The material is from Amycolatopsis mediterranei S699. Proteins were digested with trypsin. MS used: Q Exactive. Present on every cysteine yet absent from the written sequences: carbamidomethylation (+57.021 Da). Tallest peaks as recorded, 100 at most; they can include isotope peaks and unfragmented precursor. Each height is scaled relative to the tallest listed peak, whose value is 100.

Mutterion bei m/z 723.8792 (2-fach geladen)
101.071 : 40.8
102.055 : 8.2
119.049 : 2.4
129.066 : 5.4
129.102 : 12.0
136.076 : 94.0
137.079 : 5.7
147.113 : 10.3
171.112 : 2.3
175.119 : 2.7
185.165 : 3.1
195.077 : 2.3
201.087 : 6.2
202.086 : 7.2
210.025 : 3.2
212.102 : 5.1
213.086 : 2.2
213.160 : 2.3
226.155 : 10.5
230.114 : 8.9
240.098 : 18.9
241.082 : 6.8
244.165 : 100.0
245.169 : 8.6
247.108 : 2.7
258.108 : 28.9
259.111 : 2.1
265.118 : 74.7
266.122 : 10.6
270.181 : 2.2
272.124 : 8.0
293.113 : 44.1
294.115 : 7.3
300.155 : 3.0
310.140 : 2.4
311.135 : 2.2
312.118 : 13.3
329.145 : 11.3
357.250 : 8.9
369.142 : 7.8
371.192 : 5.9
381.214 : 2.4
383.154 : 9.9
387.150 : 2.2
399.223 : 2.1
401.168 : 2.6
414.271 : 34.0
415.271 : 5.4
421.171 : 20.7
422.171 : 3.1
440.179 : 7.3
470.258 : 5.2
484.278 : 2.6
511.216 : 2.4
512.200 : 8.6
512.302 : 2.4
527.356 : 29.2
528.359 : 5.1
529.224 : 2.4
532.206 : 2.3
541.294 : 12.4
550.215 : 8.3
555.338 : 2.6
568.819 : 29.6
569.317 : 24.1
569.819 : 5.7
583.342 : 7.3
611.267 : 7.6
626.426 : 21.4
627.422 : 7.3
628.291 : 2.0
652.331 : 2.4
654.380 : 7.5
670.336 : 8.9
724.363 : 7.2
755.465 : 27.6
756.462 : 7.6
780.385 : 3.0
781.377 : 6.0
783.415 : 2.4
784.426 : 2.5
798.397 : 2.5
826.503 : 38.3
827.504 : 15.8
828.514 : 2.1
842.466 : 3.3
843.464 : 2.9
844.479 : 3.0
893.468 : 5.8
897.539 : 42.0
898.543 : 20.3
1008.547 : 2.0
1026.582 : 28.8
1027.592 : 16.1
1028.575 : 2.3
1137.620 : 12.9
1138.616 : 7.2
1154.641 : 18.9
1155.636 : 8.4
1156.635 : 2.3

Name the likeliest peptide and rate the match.
#1 YEQEAAEVLGLPK (prob. 99%)

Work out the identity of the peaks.
mz,ion
147.113,y1
244.165,y2
357.250,y3
414.271,y4
527.356,y5
626.426,y6
755.465,y7
826.503,y8
897.539,y9
1026.582,y10
1154.641,y11
293.113,b2
421.171,b3
550.215,b4
129.102,y1-H2O
226.155,y2-H2O
1137.620,y11-NH3
568.819,y11-H2O++
532.206,b4-H2O
265.118,a2
171.112,int(LG)
185.165,int(VL-CO)
201.087,int(EA)
213.160,int(VL)
230.114,int(EQ-CO)
240.098,int(EQ-H2O)
258.108,int(EQ)
270.181,int(VLG)
272.124,int(EAA)
300.155,int(AEV)
311.135,int(QEA-H2O)
329.145,int(QEA)
369.142,int(EQE-H2O)
371.192,int(AAEV)
387.150,int(EQE)
399.223,int(EVLG)
401.168,int(EAAE)
101.071,immonium Q
102.055,immonium E
136.076,immonium Y
137.079,immonium Y M+1
245.169,y2 M+1
259.111,int(EQ) M+1
266.122,a2 M+1
294.115,b2 M+1
415.271,y4 M+1
422.171,b3 M+1
528.359,y5 M+1
569.317,y11-H2O++ M+1
569.819,y11-H2O++ M+2
756.462,y7 M+1
827.504,y8 M+1
828.514,y8 M+2
898.543,y9 M+1
1027.592,y10 M+1
1138.616,y11-NH3 M+1
1155.636,y11 M+1
1156.635,y11 M+2

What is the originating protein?
Oxidoreductase (RAM_01440, A0A9R0NQI7), residues 165 to 177.

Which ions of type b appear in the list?
b2, b3 and b4.

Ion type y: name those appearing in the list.
y1, y2, y3, y4, y5, y6, y7, y8, y9, y10 and y11.